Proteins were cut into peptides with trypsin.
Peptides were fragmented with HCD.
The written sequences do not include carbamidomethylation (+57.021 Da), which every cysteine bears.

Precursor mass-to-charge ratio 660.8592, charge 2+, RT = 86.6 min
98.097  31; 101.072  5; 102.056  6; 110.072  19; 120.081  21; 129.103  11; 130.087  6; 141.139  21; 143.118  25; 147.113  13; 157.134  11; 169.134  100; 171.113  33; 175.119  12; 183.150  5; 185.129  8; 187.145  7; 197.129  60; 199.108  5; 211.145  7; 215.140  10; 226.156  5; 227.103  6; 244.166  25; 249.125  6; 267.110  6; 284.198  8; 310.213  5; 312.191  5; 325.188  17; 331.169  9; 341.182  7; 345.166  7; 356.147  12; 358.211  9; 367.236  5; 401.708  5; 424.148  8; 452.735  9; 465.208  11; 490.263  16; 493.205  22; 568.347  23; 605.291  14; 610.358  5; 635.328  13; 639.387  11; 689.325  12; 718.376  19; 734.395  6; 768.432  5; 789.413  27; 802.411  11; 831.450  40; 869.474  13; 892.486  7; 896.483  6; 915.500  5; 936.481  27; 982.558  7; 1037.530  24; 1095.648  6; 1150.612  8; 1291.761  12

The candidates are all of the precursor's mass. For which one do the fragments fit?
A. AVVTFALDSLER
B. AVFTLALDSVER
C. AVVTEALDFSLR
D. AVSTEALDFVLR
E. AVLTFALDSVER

E (AVLTFALDSVER). Ion matches (b and y): 3 for A, 8 for B, 3 for C, 3 for D and 10 for E.

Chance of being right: 99%
Peak assignments:
  171.113 b(2)
  789.413 y(7)
  936.481 y(8)
  143.118 a(2)
  1037.530 y(9)
  120.081 imm. F
  718.376 y(6)
  490.263 y(4)
  605.291 y(5)
  175.119 y(1)
  1150.612 y(10)
  284.198 b(3)
  102.056 imm. E
  367.236 b(4)-18